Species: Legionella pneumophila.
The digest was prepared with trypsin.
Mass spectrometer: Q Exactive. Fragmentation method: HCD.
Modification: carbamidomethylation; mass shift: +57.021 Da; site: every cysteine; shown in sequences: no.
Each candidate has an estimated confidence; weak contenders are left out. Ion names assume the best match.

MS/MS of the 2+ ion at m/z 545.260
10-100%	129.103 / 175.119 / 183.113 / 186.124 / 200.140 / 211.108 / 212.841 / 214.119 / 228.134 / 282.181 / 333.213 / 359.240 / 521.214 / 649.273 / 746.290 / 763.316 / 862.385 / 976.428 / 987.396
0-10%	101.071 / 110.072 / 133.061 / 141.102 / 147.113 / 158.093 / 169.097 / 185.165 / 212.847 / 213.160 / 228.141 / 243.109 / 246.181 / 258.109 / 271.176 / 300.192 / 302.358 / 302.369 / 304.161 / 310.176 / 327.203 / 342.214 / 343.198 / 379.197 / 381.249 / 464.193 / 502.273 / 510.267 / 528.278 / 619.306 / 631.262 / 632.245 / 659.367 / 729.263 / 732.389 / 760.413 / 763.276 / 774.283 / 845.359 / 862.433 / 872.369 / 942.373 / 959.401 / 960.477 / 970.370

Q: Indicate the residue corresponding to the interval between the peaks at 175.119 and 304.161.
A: The spacing comes out at 129.042. That corresponds to glutamate (E), residue mass 129.043.

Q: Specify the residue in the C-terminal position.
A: The residue is arginine (R).

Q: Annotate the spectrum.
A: 228.134 [b2], 763.316 [y6], 862.385 [y7], 521.214 [y4], 976.428 [y8], 649.273 [y5], 175.119 [y1], 186.124 [int(NV-CO)], 200.140 [a2], 211.108 [b2-NH3], 746.290 [y6-NH3], 214.119 [int(NV)], 327.203 [b3], 632.245 [y5-NH3], 959.401 [y8-NH3], 845.359 [y7-NH3], 464.193 [y3], 158.093 [y1-NH3], 304.161 [y2], 310.176 [b3-NH3], 101.071 [immonium Q], 243.109 [int(NQ)], 631.262 [y5-H2O]

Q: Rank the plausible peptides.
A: INVNQGCER
Match confidence: confident

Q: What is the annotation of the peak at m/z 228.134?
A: The identity of the m/z 228.134 peak is b2: the first 2 residues (IN), charge 1+.